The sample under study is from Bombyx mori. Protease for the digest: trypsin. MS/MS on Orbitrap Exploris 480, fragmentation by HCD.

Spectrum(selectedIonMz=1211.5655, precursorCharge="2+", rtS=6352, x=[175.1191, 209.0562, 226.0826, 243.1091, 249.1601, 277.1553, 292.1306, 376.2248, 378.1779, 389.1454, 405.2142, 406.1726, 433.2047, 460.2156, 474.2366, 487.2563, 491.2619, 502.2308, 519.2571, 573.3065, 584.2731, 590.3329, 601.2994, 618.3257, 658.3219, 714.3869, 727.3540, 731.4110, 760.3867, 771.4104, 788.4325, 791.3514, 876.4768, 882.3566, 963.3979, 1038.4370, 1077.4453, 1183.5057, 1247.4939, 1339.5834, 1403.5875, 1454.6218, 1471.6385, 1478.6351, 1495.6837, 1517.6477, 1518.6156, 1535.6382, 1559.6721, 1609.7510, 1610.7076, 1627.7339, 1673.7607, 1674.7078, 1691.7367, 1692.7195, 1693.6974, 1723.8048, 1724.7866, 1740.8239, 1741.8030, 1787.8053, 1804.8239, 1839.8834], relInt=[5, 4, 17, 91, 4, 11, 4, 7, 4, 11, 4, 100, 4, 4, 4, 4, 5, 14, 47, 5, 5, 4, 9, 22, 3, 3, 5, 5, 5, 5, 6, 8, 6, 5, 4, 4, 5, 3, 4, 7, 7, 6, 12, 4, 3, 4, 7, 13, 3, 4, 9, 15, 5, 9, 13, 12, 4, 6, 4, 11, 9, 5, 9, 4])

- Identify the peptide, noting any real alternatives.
  NQYLVLGVGTNWNGDHM(+15.99)AFGVN
Est. probability: 0.90
Next best: NQYLVLGVGTNWNGDH(+15.99)MAFGVN (prob. 0.10)

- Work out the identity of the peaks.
  791.3514 -> y7 | 963.3979 -> y9 | 1077.4453 -> y10 | 1535.6382 -> y14 | 1691.7367 -> y16 | 1804.8239 -> y17 | 243.1091 -> b2 | 406.1726 -> b3 | 519.2571 -> b4 | 618.3257 -> b5 | 731.4110 -> b6 | 788.4325 -> b7 | 727.3540 -> y7-CH4SO | 1471.6385 -> y14-CH4SO | 1518.6156 -> y14-NH3 | 1627.7339 -> y16-CH4SO | 1674.7078 -> y16-NH3 | 1740.8239 -> y17-CH4SO | 1787.8053 -> y17-NH3 | 1839.8834 -> y18-CH4SO | 226.0826 -> b2-NH3 | 389.1454 -> b3-NH3 | 502.2308 -> b4-NH3 | 601.2994 -> b5-NH3 | 714.3869 -> b6-NH3 | 771.4104 -> b7-NH3 | 378.1779 -> a3 | 491.2619 -> a4 | 590.3329 -> a5 | 249.1601 -> int(YL-CO) | 277.1553 -> int(YL) | 292.1306 -> int(QY) | 376.2248 -> int(YLV) | 405.2142 -> int(QYL)

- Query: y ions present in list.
  y7, y9, y10, y14, y16 and y17.

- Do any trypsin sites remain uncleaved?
  No.